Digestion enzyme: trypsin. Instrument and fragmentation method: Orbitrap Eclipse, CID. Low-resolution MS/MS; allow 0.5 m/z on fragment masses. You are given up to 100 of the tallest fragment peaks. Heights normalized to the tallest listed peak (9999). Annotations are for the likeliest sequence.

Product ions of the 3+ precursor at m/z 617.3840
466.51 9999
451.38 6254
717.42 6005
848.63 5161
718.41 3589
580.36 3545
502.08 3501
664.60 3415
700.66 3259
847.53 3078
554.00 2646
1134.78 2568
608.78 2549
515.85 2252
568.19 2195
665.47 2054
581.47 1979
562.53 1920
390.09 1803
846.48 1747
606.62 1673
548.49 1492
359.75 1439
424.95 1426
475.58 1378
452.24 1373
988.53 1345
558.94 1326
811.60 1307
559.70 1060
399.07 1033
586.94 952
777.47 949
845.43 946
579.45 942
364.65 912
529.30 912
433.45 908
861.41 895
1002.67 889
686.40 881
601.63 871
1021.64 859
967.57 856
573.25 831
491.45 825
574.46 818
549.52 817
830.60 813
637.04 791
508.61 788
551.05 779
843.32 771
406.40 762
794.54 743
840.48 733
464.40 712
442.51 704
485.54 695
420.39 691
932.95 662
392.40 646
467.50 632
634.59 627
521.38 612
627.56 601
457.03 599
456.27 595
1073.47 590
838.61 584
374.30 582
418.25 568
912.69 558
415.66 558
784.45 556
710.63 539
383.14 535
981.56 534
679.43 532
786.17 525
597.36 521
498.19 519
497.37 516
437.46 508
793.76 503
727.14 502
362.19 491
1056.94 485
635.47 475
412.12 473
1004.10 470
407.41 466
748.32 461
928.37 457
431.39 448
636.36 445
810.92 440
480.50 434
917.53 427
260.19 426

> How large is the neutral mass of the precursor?
1849.130 Da, i.e. (m/z − 1.00728) × 3.

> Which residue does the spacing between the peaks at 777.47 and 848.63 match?
Gap: 71.16 | Match: alanine (A) | Residue mass: 71.04

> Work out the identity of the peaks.
y1+	451.38
y2+	580.36
y3+	717.42
y6+	1002.67
y6++	502.08
b3+	664.60
b4+	777.47
b5+	848.63
b5++	424.95
b6++	475.58
b10++	700.66
y1-H2O+	433.45
b6-H2O++	466.51
y4+ or b5-H2O+	830.60
y3+ 13C	718.41

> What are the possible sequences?
(tmtpro)-FIVLATALHEK(tmtpro), near certain

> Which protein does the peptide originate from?
Rho guanine nucleotide exchange factor 10 (ARHGEF10, O15013), residues 1214 to 1224.

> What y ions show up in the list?
y1, y2, y3 and y6.